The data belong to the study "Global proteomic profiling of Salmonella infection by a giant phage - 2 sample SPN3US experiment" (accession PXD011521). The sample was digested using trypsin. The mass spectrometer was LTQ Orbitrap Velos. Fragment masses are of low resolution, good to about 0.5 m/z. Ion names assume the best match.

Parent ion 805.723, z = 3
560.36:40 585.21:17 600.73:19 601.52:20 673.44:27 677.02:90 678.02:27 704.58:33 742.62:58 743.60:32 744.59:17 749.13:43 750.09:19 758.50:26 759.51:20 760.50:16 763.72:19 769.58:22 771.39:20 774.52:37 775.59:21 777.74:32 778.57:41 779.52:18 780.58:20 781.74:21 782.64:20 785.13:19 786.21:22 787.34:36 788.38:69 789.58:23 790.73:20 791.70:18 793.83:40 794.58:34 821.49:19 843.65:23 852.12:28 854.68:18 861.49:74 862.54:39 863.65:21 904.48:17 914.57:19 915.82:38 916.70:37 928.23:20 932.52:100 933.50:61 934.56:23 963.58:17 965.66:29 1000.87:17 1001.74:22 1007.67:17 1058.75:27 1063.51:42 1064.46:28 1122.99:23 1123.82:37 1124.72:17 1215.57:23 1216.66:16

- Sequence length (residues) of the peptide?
  The peptide has 22 residues.

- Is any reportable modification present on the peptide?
  Negative.

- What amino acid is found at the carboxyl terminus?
  R (arginine).

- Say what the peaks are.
  y5	560.36
y6	673.44
b12^2	677.02
b13^2	742.62
y20^3	749.13
y7	774.52
y7 13C	775.59
b14^2	777.74
y14^2	787.34
b15^2	821.49
y15^2	852.12
y8	861.49
y8 13C	862.54
y16^2	915.82
y9	932.52
y9 13C	933.50
y17^2	965.66
y19^2	1058.75
y10	1063.51
y10 13C	1064.46
y20^2	1122.99
b11	1215.57
b11 13C	1216.66

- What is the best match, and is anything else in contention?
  {"AVEDAVKEMLEHMASTLAQGER": "firm, 99%"}